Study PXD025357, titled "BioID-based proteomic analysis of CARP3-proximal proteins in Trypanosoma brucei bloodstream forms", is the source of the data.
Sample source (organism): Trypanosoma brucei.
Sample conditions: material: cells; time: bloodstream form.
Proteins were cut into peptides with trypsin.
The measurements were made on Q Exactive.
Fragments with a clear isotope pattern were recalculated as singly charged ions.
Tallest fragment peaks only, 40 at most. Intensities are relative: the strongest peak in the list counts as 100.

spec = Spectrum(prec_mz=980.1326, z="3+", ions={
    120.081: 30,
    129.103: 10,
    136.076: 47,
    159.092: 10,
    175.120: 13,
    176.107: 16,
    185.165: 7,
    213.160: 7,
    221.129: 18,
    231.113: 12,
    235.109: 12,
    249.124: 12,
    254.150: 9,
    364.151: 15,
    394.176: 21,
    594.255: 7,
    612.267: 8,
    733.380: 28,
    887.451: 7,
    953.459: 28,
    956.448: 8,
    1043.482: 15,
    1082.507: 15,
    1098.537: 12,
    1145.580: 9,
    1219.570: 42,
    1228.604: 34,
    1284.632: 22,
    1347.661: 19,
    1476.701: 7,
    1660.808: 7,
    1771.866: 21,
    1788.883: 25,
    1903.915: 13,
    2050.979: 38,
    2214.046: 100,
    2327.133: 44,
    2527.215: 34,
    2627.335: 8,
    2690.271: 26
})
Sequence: FTYAEIYFDQAIEKHEGYPFWQR [almost certain, 99%]
Theoretical neutral mass: 2937.3762 Da
Error: -0.1 ppm
Explained intensity: 79%
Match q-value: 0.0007
Interpreted peaks: y1 (175.120), y5 (733.380), y7 (953.459), y8 (1082.507), y9 (1219.570), y10 (1347.661), y11 (1476.701), y14 (1788.883), y15 (1903.915), y16 (2050.979), y17 (2214.046), y18 (2327.133), y20 (2527.215), y21 (2690.271), b2 (249.124), b5 (612.267), y14-NH3 (1771.866), b2-H2O (231.113), b3-H2O (394.176), b5-H2O (594.255), a2 (221.129), int(YA) (235.109), int(YAE) (364.151), immonium F (120.081), immonium Y (136.076), immonium W (159.092)